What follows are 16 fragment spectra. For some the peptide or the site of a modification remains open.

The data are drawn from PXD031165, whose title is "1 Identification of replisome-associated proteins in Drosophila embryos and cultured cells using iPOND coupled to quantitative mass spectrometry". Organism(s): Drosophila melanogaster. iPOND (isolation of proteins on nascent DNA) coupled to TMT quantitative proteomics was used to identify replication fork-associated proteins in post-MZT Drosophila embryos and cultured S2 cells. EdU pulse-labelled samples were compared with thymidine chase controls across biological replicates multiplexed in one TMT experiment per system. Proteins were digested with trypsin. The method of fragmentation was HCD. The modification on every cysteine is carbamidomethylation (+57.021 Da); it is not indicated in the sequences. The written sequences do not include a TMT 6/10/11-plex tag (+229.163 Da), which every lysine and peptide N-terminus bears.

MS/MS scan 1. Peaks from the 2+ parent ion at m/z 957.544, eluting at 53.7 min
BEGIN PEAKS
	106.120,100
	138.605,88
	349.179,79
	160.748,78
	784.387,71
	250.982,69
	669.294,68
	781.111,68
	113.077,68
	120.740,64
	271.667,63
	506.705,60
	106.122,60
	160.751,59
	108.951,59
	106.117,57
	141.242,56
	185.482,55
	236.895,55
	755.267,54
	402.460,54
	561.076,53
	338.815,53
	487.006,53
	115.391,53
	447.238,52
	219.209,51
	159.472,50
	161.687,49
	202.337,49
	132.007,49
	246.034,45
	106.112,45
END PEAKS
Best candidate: unassigned

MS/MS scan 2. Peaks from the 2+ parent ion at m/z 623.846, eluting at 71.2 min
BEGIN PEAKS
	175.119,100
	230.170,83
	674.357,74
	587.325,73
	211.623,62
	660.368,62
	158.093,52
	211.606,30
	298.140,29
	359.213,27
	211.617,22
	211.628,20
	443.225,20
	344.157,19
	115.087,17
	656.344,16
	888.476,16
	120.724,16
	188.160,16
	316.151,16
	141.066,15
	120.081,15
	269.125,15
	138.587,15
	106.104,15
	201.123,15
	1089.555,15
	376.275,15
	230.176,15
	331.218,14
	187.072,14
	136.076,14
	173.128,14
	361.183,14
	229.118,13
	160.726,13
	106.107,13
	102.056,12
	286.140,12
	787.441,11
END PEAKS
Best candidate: VEESTLPSR
Confidence: tentative, 40%
Other contenders: VEESLTPSR (doubtful, 10%); anything else (tentative, 50%)
The order of two neighbouring residues is in doubt.
Peak assignments (first sequence): y1 = 175.119, cleaved tag = 230.170, b4 = 674.357, b3 = 587.325, y6 = 660.368, y1-NH3 = 158.093, b4-H2O = 656.344, imm. E = 102.056

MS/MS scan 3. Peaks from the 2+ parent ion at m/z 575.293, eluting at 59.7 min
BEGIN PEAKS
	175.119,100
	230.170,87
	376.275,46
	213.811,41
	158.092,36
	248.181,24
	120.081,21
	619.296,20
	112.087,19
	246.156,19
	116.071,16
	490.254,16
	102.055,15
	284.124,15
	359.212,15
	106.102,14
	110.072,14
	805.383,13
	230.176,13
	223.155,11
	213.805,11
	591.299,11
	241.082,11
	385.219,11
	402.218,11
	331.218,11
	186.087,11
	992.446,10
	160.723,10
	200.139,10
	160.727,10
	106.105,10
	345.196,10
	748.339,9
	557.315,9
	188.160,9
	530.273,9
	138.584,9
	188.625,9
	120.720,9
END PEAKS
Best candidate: EMEELNR
Confidence: tentative, 60%
Other contenders: anything else (tentative, 40%)
Peak assignments: y1 = 175.119, cleaved tag = 230.170, y1-NH3 = 158.092, b3 = 619.296, imm. R-NH3 = 112.087, b2 = 490.254, imm. E = 102.055, b1 = 359.212, a3 = 591.299, y3-NH3 = 385.219, a1 = 331.218, b4 = 748.339

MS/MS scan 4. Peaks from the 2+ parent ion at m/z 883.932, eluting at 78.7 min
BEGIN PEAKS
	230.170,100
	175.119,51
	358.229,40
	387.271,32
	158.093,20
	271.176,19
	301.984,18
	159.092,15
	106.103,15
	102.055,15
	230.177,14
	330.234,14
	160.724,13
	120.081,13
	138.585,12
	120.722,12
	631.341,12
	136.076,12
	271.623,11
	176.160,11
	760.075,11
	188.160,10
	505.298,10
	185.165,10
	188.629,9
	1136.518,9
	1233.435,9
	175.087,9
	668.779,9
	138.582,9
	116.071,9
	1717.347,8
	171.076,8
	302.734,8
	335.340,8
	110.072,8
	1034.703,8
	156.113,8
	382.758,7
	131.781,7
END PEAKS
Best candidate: QFWSDQDEDVLR
Confidence: leaning, 75%
Other contenders: anything else (doubtful, 25%)
Peak assignments: cleaved tag = 230.170, y1 = 175.119, b1 = 358.229, y3 = 387.271, y1-NH3 = 158.093, y2-NH3 = 271.176, imm. W = 159.092, imm. E = 102.055, a1 = 330.234, imm. F = 120.081, y5 = 631.341, b2 = 505.298, b7 = 1136.518

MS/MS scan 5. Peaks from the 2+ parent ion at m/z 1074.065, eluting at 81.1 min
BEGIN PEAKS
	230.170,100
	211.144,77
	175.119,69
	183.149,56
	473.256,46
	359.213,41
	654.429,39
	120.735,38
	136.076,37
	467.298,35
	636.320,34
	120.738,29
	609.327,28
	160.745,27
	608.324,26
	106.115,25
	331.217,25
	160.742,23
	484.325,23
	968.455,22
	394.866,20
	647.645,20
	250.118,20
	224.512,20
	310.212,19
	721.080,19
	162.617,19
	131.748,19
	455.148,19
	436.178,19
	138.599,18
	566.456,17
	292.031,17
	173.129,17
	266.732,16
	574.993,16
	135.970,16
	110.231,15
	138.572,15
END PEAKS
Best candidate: ENYISIENGEDGLPLVR
Confidence: fairly confident, 85%
Other contenders: anything else (doubtful, 15%)
Calculated mass: 2146.1109 Da
Peak assignments: cleaved tag = 230.170, y1 = 175.119, b2 = 473.256, b1 = 359.213, y6 = 654.429, imm. Y = 136.076, y4-NH3 = 467.298, b3 = 636.320, a3 = 608.324, a1 = 331.217, y4 = 484.325, PLV internal = 310.212

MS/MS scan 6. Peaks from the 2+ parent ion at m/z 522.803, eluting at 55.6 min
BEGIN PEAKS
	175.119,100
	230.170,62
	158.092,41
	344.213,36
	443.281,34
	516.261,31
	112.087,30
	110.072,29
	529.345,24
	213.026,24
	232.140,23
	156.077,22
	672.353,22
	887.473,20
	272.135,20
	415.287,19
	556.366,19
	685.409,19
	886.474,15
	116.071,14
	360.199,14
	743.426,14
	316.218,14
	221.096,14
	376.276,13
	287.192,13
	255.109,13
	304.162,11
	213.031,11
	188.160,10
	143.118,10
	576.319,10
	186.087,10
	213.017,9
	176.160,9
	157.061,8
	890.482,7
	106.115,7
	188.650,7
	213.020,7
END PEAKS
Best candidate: NVIEANR
Confidence: tentative, 50%
Other contenders: anything else (tentative, 50%)
Peak assignments: y1 = 175.119, cleaved tag = 230.170, y1-NH3 = 158.092, b1 = 344.213, b2 = 443.281, imm. R-NH3 = 112.087, y2-NH3 = 272.135, a2 = 415.287, b3 = 556.366, b4 = 685.409, y3 = 360.199, a1 = 316.218

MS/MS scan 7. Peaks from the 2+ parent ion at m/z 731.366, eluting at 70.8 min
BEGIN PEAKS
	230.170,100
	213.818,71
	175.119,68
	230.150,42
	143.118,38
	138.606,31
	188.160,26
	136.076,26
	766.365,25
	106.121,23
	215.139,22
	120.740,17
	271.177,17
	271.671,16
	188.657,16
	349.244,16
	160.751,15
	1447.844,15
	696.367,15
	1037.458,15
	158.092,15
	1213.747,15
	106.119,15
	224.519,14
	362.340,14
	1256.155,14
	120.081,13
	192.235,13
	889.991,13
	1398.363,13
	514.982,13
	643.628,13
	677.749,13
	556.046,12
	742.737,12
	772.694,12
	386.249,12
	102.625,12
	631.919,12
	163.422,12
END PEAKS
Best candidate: none found

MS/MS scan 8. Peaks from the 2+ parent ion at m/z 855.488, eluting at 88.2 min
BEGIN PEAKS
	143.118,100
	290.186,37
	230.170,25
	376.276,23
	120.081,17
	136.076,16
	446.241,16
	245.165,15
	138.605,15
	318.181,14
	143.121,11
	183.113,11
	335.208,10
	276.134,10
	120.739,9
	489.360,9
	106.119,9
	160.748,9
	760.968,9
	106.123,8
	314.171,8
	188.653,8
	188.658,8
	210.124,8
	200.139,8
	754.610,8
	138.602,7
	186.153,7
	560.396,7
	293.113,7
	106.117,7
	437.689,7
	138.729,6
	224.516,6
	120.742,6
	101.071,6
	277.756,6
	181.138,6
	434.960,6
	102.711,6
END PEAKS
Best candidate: not identified

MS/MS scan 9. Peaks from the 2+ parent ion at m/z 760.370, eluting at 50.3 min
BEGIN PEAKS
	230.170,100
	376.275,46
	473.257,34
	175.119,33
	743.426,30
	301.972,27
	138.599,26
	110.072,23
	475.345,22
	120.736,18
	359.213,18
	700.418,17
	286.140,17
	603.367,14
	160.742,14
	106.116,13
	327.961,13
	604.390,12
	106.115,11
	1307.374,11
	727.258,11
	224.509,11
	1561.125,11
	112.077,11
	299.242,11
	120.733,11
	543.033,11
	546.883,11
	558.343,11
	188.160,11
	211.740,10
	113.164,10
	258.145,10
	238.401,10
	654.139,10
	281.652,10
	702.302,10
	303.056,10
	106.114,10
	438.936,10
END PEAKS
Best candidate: unknown

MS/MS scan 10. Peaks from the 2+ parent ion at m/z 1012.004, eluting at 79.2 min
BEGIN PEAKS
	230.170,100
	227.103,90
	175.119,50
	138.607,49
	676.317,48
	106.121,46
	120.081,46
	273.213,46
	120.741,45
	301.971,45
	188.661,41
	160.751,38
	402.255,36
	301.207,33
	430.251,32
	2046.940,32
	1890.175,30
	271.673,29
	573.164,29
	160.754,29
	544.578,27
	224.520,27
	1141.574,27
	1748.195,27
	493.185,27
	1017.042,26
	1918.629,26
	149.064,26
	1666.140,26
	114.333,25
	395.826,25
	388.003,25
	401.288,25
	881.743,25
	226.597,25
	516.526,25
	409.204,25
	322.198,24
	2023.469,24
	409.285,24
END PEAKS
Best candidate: AEMDSFADATQPEILR
Confidence: leaning, 75%
Other contenders: anything else (doubtful, 25%)
Peak assignments: cleaved tag = 230.170, y1 = 175.119, b4 = 676.317, imm. F = 120.081, a1 = 273.213, a2 = 402.255, b1 = 301.207, b2 = 430.251, y3 = 401.288

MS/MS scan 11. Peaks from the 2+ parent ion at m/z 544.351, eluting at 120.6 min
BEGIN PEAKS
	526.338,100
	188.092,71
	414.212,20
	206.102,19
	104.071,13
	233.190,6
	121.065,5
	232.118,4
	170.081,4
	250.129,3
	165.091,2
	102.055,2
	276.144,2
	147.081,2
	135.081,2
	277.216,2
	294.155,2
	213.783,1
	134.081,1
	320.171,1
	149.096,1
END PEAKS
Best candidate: unidentified

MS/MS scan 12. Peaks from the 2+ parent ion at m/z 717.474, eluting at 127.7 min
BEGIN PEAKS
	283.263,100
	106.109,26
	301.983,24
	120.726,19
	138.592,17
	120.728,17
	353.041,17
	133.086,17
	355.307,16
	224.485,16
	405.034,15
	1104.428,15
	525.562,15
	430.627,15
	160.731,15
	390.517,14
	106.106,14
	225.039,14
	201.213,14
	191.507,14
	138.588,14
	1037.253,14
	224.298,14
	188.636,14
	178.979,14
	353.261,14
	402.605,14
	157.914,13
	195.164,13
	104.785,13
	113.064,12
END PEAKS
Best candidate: unknown

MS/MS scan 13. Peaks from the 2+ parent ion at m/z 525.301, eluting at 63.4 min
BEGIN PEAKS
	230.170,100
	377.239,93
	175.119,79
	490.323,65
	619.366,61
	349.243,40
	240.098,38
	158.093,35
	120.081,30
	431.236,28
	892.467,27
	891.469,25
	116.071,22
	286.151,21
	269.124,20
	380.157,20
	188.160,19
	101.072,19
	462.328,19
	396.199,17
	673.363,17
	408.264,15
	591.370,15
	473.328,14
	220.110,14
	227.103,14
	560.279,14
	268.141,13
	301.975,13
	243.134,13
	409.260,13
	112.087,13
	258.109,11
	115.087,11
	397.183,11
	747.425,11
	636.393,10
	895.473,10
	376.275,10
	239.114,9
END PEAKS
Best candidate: no peptide assigned

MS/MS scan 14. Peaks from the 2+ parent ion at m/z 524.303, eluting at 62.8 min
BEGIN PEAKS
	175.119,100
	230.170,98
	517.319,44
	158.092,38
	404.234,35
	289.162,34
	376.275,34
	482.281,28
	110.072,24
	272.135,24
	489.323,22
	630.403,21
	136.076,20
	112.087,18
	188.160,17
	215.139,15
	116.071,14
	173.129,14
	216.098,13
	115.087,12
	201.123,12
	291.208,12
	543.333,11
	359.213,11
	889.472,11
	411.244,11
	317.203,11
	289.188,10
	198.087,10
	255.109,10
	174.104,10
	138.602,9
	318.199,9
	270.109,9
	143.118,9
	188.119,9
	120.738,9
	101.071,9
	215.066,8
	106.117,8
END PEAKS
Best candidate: SSLLENR
Confidence: leaning, 75%
Other contenders: anything else (doubtful, 25%)
Peak assignments: y1 = 175.119, cleaved tag = 230.170, b3 = 517.319, y1-NH3 = 158.092, b2 = 404.234, y2 = 289.162, y2-NH3 = 272.135, a3 = 489.323, b4 = 630.403, imm. R-NH3 = 112.087, SL-CO internal = 173.129, SL internal = 201.123, b1 = 317.203

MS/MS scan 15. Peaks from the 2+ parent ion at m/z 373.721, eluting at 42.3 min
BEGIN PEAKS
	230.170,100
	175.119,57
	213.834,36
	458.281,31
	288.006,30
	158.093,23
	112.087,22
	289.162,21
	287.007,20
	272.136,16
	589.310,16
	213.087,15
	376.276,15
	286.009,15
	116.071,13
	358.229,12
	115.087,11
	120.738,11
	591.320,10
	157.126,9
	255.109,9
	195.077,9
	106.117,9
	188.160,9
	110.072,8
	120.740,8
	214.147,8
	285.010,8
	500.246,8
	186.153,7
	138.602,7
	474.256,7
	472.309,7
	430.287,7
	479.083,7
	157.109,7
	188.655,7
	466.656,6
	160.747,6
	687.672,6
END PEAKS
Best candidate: not identified

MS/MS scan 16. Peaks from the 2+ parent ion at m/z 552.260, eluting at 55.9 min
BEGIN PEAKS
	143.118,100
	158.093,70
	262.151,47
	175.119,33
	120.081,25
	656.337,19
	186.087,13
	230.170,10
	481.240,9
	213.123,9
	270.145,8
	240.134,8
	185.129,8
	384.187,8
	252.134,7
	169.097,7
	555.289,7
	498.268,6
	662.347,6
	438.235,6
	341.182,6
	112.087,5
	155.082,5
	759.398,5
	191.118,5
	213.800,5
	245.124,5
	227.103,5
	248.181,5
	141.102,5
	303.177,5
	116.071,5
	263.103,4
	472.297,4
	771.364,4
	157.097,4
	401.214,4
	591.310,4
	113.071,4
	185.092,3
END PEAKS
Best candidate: no reliable match